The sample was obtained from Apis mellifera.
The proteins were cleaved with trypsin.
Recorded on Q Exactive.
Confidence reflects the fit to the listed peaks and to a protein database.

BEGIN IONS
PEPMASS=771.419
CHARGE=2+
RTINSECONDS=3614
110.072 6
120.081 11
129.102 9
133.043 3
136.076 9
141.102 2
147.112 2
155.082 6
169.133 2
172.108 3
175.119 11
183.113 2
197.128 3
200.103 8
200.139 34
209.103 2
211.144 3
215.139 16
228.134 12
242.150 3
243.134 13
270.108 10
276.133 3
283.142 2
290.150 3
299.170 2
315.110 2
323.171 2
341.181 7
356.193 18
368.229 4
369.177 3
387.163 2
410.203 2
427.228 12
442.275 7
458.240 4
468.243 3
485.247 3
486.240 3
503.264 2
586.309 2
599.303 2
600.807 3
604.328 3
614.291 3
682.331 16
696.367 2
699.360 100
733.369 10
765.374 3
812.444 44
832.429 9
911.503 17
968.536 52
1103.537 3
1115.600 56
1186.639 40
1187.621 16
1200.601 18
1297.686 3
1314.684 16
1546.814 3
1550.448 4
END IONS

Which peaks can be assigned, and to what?
imm(F): 120.081
imm(C(cam)): 133.043
int. PG: 155.082
int. QA-CO: 172.108
y(1): 175.119
int. QA: 200.103
a(2): 200.139
int. IP: 211.144
b(2): 228.134
int. IQ: 242.150
int. AFG: 276.133
int. PGC[Carbamidomethyl]: 315.110
b(3): 356.193
y(3)-NH3: 368.229
b(4)-NH3: 410.203
b(4): 427.228
b(6)-NH3: 614.291
y(6)-NH3: 682.331
y(6): 699.360
y(7): 812.444
y(8): 911.503
y(9): 968.536
y(10): 1115.600
y(11): 1186.639
y(12): 1314.684

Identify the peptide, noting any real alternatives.
NIQAFGVIPGC[Carbamidomethyl]PIR [98%]

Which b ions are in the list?
b2, b3 and b4.

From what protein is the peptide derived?
Laminin subunit alpha (LOC412663, A0A7M7MR84), residues 3018 to 3031.

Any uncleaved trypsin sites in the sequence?
No.

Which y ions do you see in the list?
y1, y6, y7, y8, y9, y10, y11 and y12.